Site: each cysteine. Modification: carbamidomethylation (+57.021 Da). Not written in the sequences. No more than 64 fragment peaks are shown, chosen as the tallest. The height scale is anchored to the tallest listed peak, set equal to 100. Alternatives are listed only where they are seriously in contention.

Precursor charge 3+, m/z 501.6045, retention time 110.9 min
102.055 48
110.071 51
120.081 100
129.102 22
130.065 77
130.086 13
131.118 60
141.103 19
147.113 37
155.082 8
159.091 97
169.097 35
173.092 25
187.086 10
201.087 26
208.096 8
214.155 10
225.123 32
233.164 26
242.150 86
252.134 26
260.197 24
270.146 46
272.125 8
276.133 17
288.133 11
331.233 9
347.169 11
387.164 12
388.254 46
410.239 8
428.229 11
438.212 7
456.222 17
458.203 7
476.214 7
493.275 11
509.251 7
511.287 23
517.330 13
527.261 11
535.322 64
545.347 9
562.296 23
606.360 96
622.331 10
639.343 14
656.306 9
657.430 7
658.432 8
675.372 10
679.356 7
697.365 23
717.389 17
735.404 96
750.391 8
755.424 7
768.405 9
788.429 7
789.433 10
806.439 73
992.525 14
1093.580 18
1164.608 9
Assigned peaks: imm. F (120.081) | imm. W (159.091) | y6+ (606.360) | y7+ (735.404) | b2+ (242.150) | y8+ (806.439) | y5+ (535.322) | imm. E (102.055) | y4+ (388.254) | internal-PAT (270.146) | y1+ (147.113) | internal-PA (169.097) | b2-NH3+ (225.123) | internal-AE (201.087) | internal-PAT-H2O (252.134) | internal-AT (173.092) | y2+ (260.197) | b5+ (511.287) | b6+ (697.365) | y1-H2O+ (129.102) | internal-PA-CO (141.103) | y7-H2O+ (717.389) | internal-PATW (456.222) | internal-AFG (276.133) | y9+ (992.525) | y1-NH3+ (130.086) | internal-WAE (387.164) | internal-TW (288.133) | internal-PATWA (527.261) | internal-AFGA (347.169) | b5-H2O+ (493.275) | y12-H2O++ (622.331) | a2+ (214.155) | y3+ (331.233) | b7+ (768.405) | internal-PATWAE (656.306) | y11+ (1164.608) | internal-AT-H2O (155.082) | internal-AEA (272.125) | b4+ (410.239) | b7-H2O+ (750.391) | b6-H2O+ (679.356) | y8-H2O+ (788.429) | internal-WAEA (458.203)
Possible peptides: {"LQPATWAEAFGAIK": "99%"}
Molecular formula: C71H107N17O19
Monoisotopic mass: 1501.7929 Da
Intensity explained: 77%
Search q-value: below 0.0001
Neutral mass: 1501.792 Da
Residues whose order the peaks leave open: L1-Q2

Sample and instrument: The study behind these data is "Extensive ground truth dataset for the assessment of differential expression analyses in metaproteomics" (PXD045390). The enzyme used for digestion was trypsin. Recorded with HCD fragmentation (instrument: Orbitrap Exploris 480).